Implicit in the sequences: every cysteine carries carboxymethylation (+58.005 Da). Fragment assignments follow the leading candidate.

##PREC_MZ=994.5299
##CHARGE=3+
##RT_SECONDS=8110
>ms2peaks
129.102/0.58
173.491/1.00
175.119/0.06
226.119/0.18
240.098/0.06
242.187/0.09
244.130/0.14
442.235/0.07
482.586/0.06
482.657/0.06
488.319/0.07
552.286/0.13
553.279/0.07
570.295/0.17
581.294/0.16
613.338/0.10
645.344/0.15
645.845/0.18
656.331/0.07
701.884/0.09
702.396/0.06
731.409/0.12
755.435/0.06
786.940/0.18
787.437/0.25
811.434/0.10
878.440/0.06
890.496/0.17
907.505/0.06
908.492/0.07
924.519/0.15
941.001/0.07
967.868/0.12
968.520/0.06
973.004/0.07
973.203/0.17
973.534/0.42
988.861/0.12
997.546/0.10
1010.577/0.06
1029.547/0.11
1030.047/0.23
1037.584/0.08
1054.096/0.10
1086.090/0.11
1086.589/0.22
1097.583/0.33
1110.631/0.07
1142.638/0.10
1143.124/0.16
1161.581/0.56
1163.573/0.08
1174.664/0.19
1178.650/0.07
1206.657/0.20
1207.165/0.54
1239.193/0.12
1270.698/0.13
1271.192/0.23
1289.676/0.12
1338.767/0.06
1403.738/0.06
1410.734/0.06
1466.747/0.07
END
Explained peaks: y1 175.119, b4 442.235, y4 488.319, b5-18 552.286, b5 570.295, y10^2 581.294, y11^2 645.344, y11^2 M+1 645.845, y12^2 701.884, y7 731.409, y14^2 786.940, y14^2 M+1 787.437, b8 811.434, y8 878.440, b9-17 907.505, y16^2 908.492, b9 924.519, y17-64^2 941.001, y17^2 973.004, parent-64^3 973.203, parent-64^3 M+1 973.534, parent-17^3 988.861, y18-64^2 997.546, y18^2 1029.547, y18^2 M+1 1030.047, y19-64^2 1054.096, y19^2 1086.090, y19^2 M+1 1086.589, y10-64 1097.583, y20-64^2 1110.631, y20^2 1142.638, y10 1161.581, y22-64^2 1174.664, y22^2 1206.657, y22^2 M+1 1207.165, y23^2 1270.698, y23^2 M+1 1271.192, y11 1289.676, y12-64 1338.767, b14 1466.747
Putative peptide: [+27.9949]-GIDKQGALLLEQDGIIKPWM[+15.9949]GGEISLR
Match confidence: probable, 90%
PTMs: formylation on the N-terminus and oxidation on M20 | Elemental formula: C132H217N35O41S | Monoisotopic mass: 2980.5692 Da | Share of listed intensity explained: 64% | Backbone bonds with an ion: 16 of 26 | Measured neutral mass: 2980.568 Da

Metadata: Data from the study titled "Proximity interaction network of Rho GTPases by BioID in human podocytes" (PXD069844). The sample analysed here came from Homo sapiens. Conditions of this sample: material: immortalized podocytes, streptavidin pulldown; treatment: BioID bait Cdc42; genotype: wild type. Digestion: trypsin. Acquisition was done on Orbitrap Fusion.